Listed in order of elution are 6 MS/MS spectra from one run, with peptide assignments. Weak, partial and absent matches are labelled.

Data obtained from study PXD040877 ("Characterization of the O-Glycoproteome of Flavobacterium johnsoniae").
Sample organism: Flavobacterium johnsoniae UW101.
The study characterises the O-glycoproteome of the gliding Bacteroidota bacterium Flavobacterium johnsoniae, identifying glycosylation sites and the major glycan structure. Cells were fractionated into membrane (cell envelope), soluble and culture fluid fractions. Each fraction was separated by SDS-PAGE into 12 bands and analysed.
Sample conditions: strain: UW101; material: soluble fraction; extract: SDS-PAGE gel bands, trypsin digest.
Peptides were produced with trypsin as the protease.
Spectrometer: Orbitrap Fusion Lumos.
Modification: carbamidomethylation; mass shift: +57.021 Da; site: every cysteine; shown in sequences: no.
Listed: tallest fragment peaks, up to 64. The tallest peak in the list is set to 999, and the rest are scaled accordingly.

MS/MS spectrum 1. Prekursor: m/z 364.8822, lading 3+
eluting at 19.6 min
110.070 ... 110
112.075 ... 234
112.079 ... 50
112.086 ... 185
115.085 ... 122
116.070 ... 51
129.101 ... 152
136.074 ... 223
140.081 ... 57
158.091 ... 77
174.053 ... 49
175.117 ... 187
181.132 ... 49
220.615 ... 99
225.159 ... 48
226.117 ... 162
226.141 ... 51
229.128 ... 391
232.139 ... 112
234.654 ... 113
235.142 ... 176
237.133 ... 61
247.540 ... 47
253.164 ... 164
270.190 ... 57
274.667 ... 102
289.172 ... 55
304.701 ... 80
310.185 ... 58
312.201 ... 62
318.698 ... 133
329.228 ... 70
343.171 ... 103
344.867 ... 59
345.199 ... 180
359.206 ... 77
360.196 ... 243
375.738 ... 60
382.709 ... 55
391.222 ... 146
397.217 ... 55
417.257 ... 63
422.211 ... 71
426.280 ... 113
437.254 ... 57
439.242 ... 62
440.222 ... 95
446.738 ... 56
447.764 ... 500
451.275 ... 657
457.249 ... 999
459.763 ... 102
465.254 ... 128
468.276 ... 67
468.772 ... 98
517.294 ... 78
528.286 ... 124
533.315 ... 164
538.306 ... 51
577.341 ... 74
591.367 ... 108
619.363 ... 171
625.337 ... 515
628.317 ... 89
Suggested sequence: (+42.01)-RLRPAPQGR
Estimated confidence: 0.90
Elemental formula: C46H81N19O12 | Explained intensity: 62%
Peak assignments: immonium R-NH3 (112.09), y1-NH3 (158.09), y1 (175.12), y4-NH3 2+ (220.62), internal-PQ (226.12), b3-NH3 2+ (226.14), y4 2+ (229.13), y2 (232.14), b3 2+ (234.65), internal-LR (270.19), b4-NH3 2+ (274.67), b5-NH3 2+ (310.19), b2 (312.20), b5 2+ (318.70), y3-NH3 (343.17), prec-NH3 3+ (359.21), y3 (360.20), y7-NH3 2+ (382.71), y7 2+ (391.22), y4-NH3 (440.22), y8 2+ (447.76), b3-NH3 (451.28), y4 (457.25), b8 2+ (459.76), y5 (528.29), b5-NH3 (619.36), y6 (625.34)

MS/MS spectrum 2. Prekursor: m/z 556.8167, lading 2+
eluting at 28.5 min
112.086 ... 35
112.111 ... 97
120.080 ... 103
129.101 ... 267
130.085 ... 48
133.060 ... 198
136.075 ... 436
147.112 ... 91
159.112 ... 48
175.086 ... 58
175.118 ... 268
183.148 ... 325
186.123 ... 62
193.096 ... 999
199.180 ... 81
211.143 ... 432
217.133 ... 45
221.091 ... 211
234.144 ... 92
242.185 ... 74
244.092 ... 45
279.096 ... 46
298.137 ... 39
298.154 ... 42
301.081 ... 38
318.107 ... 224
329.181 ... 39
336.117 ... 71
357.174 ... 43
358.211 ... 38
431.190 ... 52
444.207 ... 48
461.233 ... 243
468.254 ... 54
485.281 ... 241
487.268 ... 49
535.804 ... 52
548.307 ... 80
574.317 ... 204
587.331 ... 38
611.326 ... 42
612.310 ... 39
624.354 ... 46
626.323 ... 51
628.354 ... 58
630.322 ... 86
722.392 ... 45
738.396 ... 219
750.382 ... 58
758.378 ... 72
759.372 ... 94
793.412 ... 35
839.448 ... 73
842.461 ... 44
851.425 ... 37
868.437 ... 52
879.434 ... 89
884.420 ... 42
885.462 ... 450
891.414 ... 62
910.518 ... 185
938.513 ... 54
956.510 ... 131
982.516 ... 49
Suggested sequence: (+26.02)-IAFNRPNVR
Estimated confidence: 0.85
Also possible: anything else (0.15)
Explained intensity: 38%
Peak assignments: immonium R-NH3 (112.09), a1 (112.11), immonium F (120.08), y1 (175.12), a2 (183.15), b2 (211.14), b3 (358.21), y4-NH3 (468.25), y4 (485.28), y8 2+ (487.27), prec-NH3 2+ (548.31), b5-NH3 (611.33), y5-NH3 (624.35), b5 (628.35), y6-NH3 (738.40), b7 (839.45), y7-NH3 (885.46), a8 (910.52), b8 (938.51), y8-NH3 (956.51)

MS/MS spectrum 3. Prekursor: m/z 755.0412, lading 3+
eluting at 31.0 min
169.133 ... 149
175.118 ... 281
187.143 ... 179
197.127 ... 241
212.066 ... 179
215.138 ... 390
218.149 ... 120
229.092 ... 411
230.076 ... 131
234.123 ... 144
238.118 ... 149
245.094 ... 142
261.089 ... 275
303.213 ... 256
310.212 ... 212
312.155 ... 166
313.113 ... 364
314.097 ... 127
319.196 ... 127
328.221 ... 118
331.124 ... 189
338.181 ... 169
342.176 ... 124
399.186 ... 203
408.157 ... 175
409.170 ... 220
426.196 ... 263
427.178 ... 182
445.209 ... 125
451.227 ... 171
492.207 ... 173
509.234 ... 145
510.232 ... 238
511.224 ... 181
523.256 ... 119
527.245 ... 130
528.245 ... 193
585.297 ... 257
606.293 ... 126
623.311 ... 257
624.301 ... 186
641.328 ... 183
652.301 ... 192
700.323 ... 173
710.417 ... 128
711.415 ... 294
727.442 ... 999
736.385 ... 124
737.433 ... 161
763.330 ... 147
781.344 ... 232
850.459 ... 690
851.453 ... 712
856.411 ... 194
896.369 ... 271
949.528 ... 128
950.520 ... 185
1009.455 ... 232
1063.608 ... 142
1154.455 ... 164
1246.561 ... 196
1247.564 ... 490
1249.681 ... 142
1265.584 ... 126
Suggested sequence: NNLTNQDVDWLVPHQAN(+0.98)KR
Estimated confidence: 0.75
Also possible: NNLTNQDVDWLVPHQ(+0.98)ANKR (0.10)
Positional isomers that this scan does not fully resolve.
Peak assignments, assuming the first: y1 (175.12), b2-NH3 (212.07), b2 (229.09), y2 (303.21), b3 (342.18), b4-NH3 (426.20), y7 (851.45), y8 (950.52), y9 (1063.61), y10 (1249.68)

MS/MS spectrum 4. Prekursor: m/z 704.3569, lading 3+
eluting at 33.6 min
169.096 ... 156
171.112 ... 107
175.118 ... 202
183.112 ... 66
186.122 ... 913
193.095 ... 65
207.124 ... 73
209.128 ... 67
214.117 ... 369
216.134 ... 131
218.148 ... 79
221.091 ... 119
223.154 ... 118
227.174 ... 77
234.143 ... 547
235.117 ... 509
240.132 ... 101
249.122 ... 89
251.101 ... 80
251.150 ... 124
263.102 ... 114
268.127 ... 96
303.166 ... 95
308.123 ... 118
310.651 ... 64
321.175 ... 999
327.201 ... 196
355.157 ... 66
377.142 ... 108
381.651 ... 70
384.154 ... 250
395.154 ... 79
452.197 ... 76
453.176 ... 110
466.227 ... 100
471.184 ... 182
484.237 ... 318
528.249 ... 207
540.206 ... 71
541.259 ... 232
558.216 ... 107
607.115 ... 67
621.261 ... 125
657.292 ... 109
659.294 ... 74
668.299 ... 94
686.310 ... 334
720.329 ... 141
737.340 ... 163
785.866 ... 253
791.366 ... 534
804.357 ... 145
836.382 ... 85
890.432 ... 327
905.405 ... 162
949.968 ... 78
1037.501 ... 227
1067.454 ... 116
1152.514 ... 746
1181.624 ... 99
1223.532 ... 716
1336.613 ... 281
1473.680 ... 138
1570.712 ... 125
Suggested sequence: NVLLTPHIAGW(+3.99)TFESHER
Estimated confidence: 0.90
Elemental formula: C95H143N27O28 | Explained intensity: 38%
Peak assignments: y1 (175.12), a2 (186.12), b2 (214.12), b3 (327.20), y4 (528.25), y5 (657.29), y12 2+ (737.34), y13 2+ (785.87), y6 (804.36), y14 2+ (836.38), y7 (905.41), y9 (1152.51), y10 (1223.53), y11 (1336.61), y12 (1473.68), y13 (1570.71)

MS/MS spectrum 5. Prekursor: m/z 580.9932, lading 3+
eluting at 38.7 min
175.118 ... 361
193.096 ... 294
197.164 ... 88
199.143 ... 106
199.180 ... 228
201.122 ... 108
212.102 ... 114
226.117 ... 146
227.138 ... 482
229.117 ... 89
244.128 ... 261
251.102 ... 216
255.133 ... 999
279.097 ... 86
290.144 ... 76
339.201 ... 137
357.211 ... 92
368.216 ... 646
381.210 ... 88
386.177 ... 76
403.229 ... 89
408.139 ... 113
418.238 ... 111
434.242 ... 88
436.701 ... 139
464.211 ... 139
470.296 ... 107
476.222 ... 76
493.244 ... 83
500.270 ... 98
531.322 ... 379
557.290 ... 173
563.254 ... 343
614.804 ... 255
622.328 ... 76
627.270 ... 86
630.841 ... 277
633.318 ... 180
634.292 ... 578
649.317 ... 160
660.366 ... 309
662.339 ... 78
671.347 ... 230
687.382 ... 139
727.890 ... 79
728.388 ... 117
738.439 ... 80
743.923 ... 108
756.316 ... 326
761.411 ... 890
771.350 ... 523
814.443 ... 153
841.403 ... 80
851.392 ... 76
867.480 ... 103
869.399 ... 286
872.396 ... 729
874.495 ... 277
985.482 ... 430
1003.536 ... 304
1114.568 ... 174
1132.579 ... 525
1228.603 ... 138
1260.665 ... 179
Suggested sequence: (+26.02)-IDLIKEELTEIRDK
Estimated confidence: 0.65
Also possible: anything else (0.35)
Peak assignments: internal-DL-CO (201.12), a2 (227.14), internal-DL (229.12), y2-H2O (244.13), b2 (255.13), b3 (368.22), y6 2+ (381.21), y3 (418.24), b7 2+ (434.24), internal-DLIK (470.30), internal-IKEE (500.27), y4 (531.32), y10-NH3 2+ (622.33), y10 2+ (630.84), y5 (660.37), y11 2+ (687.38), b6 (738.44), y12 2+ (743.92), y6 (761.41), b7 (867.48), y7 (874.50), y8 (1003.54), y9-H2O (1114.57), y9 (1132.58), y10 (1260.67)

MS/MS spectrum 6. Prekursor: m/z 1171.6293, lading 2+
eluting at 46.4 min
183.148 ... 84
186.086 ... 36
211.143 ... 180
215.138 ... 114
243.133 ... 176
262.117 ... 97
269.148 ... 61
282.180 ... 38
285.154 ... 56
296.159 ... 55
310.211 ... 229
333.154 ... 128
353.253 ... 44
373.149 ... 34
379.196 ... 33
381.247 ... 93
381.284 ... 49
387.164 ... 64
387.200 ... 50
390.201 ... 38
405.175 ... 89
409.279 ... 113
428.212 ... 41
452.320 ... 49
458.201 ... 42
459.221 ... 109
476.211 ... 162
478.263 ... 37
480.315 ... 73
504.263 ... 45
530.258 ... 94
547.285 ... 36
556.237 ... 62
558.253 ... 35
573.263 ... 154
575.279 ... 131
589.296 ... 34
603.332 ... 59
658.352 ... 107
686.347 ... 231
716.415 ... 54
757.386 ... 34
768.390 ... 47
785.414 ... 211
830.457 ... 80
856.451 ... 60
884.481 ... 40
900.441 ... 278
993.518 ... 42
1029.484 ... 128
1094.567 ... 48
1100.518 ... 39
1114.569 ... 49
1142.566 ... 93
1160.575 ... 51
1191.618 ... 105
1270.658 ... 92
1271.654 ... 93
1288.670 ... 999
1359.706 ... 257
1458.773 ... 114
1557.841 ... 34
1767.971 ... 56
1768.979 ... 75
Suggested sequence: VE(+14.02)FNAPLVVAPPTYNIVDELK
Estimated confidence: 0.90
Elemental formula: C110H172N24O32 | Explained intensity: 77%
Peak assignments: internal-PL-CO (183.15), internal-NA (186.09), internal-PL (211.14), a2 (215.14), b2 (243.13), internal-FN (262.12), internal-APL (282.18), internal-PPT (296.16), internal-PLV (310.21), internal-FNA (333.15), internal-APLV (381.25), internal-E(+14.02)FN-H2O (387.16), b3 (390.20), internal-E(+14.02)FN (405.18), internal-PLVV (409.28), internal-PPTY (459.22), internal-E(+14.02)FNA (476.21), internal-PLVVA (480.32), y4 (504.26), a5 (547.29), b5-NH3 (558.25), internal-PPTYN (573.26), b5 (575.28), internal-PTYNI (589.30), y5 (603.33), internal-PPTYNI (686.35), y6 (716.42), b7-NH3 (768.39), b7 (785.41), y7 (830.46), b8 (884.48), y8 (993.52), y9 (1094.57), y10 (1191.62), y11-H2O (1270.66), y11-NH3 (1271.65), y11 (1288.67), y12 (1359.71), y13 (1458.77), y14 (1557.84), y16 (1767.97), y16 13C (1768.98)